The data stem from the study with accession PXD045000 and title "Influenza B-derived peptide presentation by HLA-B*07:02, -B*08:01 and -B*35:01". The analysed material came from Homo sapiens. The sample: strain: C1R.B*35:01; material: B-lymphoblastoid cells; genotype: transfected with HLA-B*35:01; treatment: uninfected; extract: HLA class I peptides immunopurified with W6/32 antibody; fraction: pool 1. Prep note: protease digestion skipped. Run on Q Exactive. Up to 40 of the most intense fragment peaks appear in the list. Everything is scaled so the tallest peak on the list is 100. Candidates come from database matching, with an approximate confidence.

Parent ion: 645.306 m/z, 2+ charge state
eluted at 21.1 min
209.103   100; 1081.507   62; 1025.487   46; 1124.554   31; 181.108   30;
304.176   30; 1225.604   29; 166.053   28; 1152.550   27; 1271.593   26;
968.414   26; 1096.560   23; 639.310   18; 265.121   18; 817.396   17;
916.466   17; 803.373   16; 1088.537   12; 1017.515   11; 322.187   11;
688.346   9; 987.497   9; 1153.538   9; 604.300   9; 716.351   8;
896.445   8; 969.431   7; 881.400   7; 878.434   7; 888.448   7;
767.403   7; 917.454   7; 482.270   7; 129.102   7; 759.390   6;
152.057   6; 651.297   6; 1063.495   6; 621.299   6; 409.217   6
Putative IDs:
1) HALSTEKEEVM[+15.9949] (0.99)
Molecular formula: C53H88N14O21S | Monoisotopic mass: 1288.5969 Da | Bond coverage: 9 of 10 | Source protein: Lys-63-specific deubiquitinase BRCC36 (BRCC3, P46736) | Residues: 25-35 | Order taken from the database: T5-E6
Fragment assignments:
y1	166.053
a2	181.108
b2	209.103
y2	265.121
b3-H2O	304.176
b3	322.187
b4	409.217
b6-H2O	621.299
b6	639.310
y5	651.297
b7	767.403
y7-CH4SO	817.396
b8-H2O	878.434
y7	881.400
b8	896.445
y8	968.414
b9	1025.487
y9-H2O	1063.495
y9	1081.507
y10-CH4SO	1088.537
a10	1096.560
b10	1124.554
y10	1152.550